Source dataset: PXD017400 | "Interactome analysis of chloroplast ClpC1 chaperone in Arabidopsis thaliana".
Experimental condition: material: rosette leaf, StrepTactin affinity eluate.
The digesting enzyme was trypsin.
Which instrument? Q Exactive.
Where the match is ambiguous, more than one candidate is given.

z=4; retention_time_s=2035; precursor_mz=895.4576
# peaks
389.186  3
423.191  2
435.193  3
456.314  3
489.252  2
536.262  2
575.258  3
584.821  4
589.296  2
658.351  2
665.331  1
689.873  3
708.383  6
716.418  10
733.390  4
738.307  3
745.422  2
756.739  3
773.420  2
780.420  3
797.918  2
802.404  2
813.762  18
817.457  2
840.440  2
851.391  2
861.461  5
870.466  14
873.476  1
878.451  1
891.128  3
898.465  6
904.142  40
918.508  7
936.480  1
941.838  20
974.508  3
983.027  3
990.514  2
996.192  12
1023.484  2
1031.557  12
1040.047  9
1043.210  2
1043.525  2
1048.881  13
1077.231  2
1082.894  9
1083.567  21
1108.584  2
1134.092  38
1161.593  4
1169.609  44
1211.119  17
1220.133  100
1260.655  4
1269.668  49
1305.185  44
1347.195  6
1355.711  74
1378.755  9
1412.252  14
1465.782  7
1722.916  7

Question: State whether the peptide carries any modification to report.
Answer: Modifications to report: none.

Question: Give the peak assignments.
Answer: y13²⁺ (733.390); b7-H2O (738.307); y14²⁺ (797.918); y22³⁺ (813.762); b8-H2O (851.391); y24³⁺ (870.466); y25³⁺ (904.142); y16²⁺ (918.508); y26³⁺ (941.838); y17-NH3²⁺ (974.508); y17²⁺ (983.027); y27³⁺ (996.192); b10-H2O (1023.484); y9 (1031.557); y18²⁺ (1040.047); y29³⁺ (1048.881); y19²⁺ (1083.567); y20²⁺ (1134.092); y21²⁺ (1169.609); y22-H2O²⁺ (1211.119); y22²⁺ (1220.133); y23-H2O²⁺ (1260.655); y23²⁺ (1269.668); y24²⁺ (1305.185); y25-NH3²⁺ (1347.195); y25²⁺ (1355.711); y12 (1378.755); y26²⁺ (1412.252); y13 (1465.782); y15 (1722.916)

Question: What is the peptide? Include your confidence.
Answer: GEFTGTYITAVTATSNEIKESPLHGTQNTINKR
Probability: 0.99
Other contenders: none close

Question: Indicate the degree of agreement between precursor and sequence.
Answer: Computed m/z 895.4576, giving 0.0 ppm error.

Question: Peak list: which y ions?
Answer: y9, y12, y13, y14, y15, y16, y17, y18, y19, y20, y21, y22, y23, y24, y25, y26, y27 and y29.

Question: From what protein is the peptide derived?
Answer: Avidin (AVD, P02701, Gallus gallus), residues 51 to 83.

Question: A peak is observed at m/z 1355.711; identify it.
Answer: The signal at m/z 1355.711 is annotated y25²⁺: the last 25 residues (TAVTATSNEIKESPLHGTQNTINKR), charge 2+.